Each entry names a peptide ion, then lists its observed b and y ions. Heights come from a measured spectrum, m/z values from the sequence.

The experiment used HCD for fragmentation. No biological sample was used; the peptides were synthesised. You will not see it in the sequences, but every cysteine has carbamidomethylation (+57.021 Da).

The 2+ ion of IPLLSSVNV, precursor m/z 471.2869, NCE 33
118.086	84	y1
211.144	81	b2
232.129	37	y2
324.228	100	b3
437.312	38	b4
524.344	17	b5
611.376	43	b6

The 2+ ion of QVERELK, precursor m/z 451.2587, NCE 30
147.113	100	y1
260.197	14	y2
378.206	7	b6++
642.321	8	b5
674.383	19	y5
755.405	9	b6
773.452	8	y6

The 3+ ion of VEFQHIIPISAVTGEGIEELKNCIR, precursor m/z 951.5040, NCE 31
175.119	28	y1
229.118	36	b2
448.234	10	y3
482.766	10	b8++
531.274	13	y8++
562.277	38	y4
582.824	10	b10++
616.327	14	y10++
618.343	12	b11++
641.304	54	b5
680.848	8	y11++
690.372	43	y5
709.359	21	y12++
754.388	79	b6
759.883	22	y13++
803.456	25	y6
867.472	100	b7
932.498	32	y7
993.520	74	y18++
1050.062	33	y19++
1061.541	51	y8
1231.646	35	y10
1334.747	13	b12
1417.710	32	y12
1518.758	31	y13

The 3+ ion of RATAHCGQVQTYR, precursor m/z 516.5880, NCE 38
175.119	26	y1
269.148	33	b5++
329.193	8	b3
338.182	9	y2
349.164	22	b6++
377.674	28	b7++
400.230	100	b4
439.230	22	y3
441.704	38	b8++
491.238	7	b9++
537.289	86	b5
567.289	51	y4
666.357	47	y5
754.341	12	b7
794.416	16	y6
851.437	60	y7
1011.468	39	y8

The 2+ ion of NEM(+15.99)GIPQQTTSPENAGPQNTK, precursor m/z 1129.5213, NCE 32
244.093	24	b2
362.203	6	y3
391.128	29	b3
448.150	100	b4
561.234	40	b5
587.315	26	y5
644.336	39	y6
715.373	16	y7
829.416	14	y8
849.408	26	y16++
1055.512	68	y10
1142.544	24	y11
1243.591	15	y12
1344.639	18	y13
1472.698	5	y14
1697.809	50	y16

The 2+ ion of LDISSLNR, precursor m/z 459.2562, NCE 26
175.119	3	y1
229.118	39	b2
288.659	1	y5++
289.162	4	y2
342.202	5	b3
345.201	6	y6++
402.246	7	y3
402.714	1	y7++
429.234	3	b4
489.278	33	y4
516.266	1	b5
576.310	100	y5
689.394	67	y6
804.421	40	y7

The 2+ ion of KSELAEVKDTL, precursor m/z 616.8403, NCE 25
132.102	6	y1
216.134	18	b2
233.150	42	y2
345.177	23	b3
348.177	11	y3
443.256	1	b8++
458.261	25	b4
476.271	41	y4
500.769	62	b9++
509.277	1	y9++
529.298	26	b5
551.293	100	b10++
552.793	1	y10++
575.340	31	y5
658.341	27	b6
704.383	15	y6
757.409	37	b7
775.420	22	y7
885.504	16	b8
888.504	11	y8
1000.531	15	b9
1017.546	11	y9
1101.579	2	b10
1104.578	29	y10

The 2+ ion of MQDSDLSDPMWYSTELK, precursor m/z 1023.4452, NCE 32
147.113	7	y1
260.106	52	b2
260.197	10	y2
375.133	30	b3
389.239	5	y3
462.165	8	b4
490.287	15	y4
577.192	26	b5
577.319	41	y5
690.276	8	b6
740.383	45	y6
777.308	6	b7
892.335	8	b8
926.462	23	y7
1057.502	4	y8
1120.429	2	b10
1154.555	100	y9
1269.582	30	y10
1306.508	3	b11
1356.614	38	y11
1469.698	9	y12
1584.725	2	y13
1786.784	5	y15

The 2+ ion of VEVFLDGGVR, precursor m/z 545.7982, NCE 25
175.119	2	y1
229.118	100	b2
274.187	1	y2
308.674	1	y6++
328.187	29	b3
331.209	1	y3
382.208	3	y7++
388.230	14	y4
431.743	12	y8++
475.255	6	b4
496.264	2	y9++
503.257	29	y5
588.339	3	b5
616.341	40	y6
703.366	1	b6
760.388	1	b7
763.410	66	y7
817.409	1	b8
862.478	69	y8
916.477	1	b9
991.521	8	y9

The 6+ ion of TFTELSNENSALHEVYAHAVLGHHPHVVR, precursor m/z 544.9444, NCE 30
175.119	17	y1
249.123	42	b2
255.661	6	y4++
304.187	55	y5++
350.171	14	b3
372.717	16	y6++
373.256	4	y3
441.246	5	y7++
453.590	14	y12+++
469.757	12	y8++
479.214	22	b4
510.315	13	y4
526.299	16	y9++
531.623	4	y14+++
575.833	29	y10++
592.298	7	b5
607.367	100	y5
607.660	7	y16+++
611.352	41	y11++
653.347	34	y17+++
679.881	16	y12++
691.041	13	y18+++
743.731	14	y20+++
781.745	5	y21+++
796.931	6	y14++
846.466	6	y15++
910.987	14	y16++
938.507	14	y8
1051.591	5	y9

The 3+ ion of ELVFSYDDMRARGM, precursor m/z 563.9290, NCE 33
150.058	3	y1
207.080	1	y2
243.134	16	b2
295.663	2	y5++
342.202	2	b3
361.183	25	y6++
418.697	12	y7++
434.218	2	y4
476.210	4	y8++
557.742	16	y9++
601.258	65	y10++
674.792	100	y11++
721.360	1	y6
724.326	48	y12++
780.869	2	y13++